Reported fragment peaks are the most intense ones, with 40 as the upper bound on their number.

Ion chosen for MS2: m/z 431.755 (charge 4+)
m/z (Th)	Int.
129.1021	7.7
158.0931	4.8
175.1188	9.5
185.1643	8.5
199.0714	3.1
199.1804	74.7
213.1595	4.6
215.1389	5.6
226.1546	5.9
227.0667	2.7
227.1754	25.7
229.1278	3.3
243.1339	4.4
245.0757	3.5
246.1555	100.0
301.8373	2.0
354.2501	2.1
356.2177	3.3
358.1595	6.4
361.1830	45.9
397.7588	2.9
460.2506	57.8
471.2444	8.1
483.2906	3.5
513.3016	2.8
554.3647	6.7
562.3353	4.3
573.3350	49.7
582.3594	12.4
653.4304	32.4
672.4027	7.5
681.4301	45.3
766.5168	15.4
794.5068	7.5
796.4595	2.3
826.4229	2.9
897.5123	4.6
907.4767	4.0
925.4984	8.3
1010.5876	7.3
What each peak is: {"y1 +R": 175.1188, "y2 +A": 246.1555, "y3 +D": 361.1830, "y4 +V": 460.2506, "y5 +I": 573.3350, "y6 +V": 672.4027, "b2 +LI": 227.1754, "b3 +E": 356.2177, "b4 +D": 471.2444, "y1-17": 158.0931, "y2-17": 229.1278, "a2": 199.1804, "internal-VI-28": 185.1643, "internal-VI": 213.1595, "internal-IE-28": 215.1389, "internal-PK": 226.1546, "internal-ED-18": 227.0667, "internal-IE": 243.1339, "internal-ED": 245.0757, "internal-PKK": 354.2501, "internal-IED": 358.1595, "internal-PKKE": 483.2906, "internal-PKKEV": 582.3594, "internal-PKKEVV": 681.4301}
Sequences that fit:
1) LIEDPKKEVVIVDAR: 0.99
Elemental formula: C77H134N20O24 | Calculated mass: 1722.9880 Da | Matched intensity: 81% | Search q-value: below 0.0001 | Source protein: Rhodanese domain-containing protein (SMACR_01709, A0A8S9A5G5) | Residues: 126-140 | Protein's organism: Sordaria macrospora | Stretches of unproven order: P5-V9

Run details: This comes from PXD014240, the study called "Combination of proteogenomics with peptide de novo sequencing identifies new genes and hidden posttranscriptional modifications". The biological material was derived from Sordaria macrospora. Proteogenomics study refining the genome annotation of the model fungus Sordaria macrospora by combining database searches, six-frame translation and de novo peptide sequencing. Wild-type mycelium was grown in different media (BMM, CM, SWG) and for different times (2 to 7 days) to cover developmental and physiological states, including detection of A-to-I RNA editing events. Recorded for this sample: strain: R19027 (wild type); genotype: wild type; genome: PRJNA391581; material: mycelium; time: 7 days; medium: BMM liquid medium; method: trypsin digestion, pH 8. Digestion protease: trypsin.